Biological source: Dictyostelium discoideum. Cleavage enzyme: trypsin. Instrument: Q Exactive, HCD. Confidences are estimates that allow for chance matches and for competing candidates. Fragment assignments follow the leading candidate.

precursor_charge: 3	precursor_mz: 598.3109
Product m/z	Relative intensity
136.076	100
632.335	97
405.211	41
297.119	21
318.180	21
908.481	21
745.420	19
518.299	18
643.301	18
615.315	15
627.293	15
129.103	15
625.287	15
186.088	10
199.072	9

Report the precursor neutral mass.
1791.911 Da, where the mass equals 3 times (m/z − 1.00728).

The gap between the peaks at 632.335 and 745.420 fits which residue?
The interval measures 113.085 and matches leucine or isoleucine (L/I), residue mass 113.084.

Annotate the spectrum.
318.18 → y3 +GNK
405.21 → y4 +S
518.30 → y5 +L
632.34 → y6 +N
745.42 → y7 +I
908.48 → y8 +Y
186.09 → b2 +QG
643.30 → b6
129.10 → y1-H2O
615.32 → y6-NH3
297.12 → b3-NH3
625.29 → b6-H2O
136.08 → imm. Y

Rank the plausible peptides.
QGQLESLEYINLSGNK 99%

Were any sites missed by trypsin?
None.

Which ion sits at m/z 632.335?
m/z 632.335 = y6; the last 6 residues (NLSGNK), charge 1+.